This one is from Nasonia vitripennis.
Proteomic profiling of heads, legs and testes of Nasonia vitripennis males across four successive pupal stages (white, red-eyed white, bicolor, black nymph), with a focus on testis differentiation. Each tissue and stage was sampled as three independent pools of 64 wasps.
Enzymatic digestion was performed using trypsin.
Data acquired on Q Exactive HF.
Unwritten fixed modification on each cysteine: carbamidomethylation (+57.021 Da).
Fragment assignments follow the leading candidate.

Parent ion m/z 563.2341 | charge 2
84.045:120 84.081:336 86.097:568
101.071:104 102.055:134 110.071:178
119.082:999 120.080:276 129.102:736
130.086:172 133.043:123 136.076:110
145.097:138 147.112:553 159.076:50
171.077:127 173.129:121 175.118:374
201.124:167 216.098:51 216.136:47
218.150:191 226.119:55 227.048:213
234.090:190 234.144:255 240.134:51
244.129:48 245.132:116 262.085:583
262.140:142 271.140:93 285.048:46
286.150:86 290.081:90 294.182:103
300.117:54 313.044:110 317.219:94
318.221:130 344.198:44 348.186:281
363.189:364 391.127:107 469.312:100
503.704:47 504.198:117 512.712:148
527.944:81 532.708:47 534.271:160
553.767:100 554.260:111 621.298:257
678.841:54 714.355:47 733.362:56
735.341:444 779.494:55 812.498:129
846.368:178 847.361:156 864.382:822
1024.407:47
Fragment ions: imm(E-H2O) at 84.045, imm(K-NH3) at 84.081, imm(E) at 102.055, y1-H2O at 129.102, y1-NH3 at 130.086, imm(C(cam)) at 133.043, y1 at 147.112, y2-H2O at 216.136, a2 at 234.090, y2 at 234.144, b2 at 262.085, y3 at 348.186, b3 at 391.127, y8-H2O^2 at 503.704, y8-NH3^2 at 504.198, y8^2 at 512.712, y4 at 534.271, y5 at 621.298, y6 at 735.341, y7-H2O at 846.368, y7-NH3 at 847.361, y7 at 864.382, y8 at 1024.407
Candidate: TCENSWNSK
Estimated confidence: confident
Modified residues: only the fixed ones
Theoretical neutral mass: 1124.4557 Da
Matched intensity: 50%
Bond coverage: 8 of 8
From protein: Transporter (100118467, A0A7M7LLP7)
Precursor neutral mass: 1124.454 Da
Order not shown by the fragments: none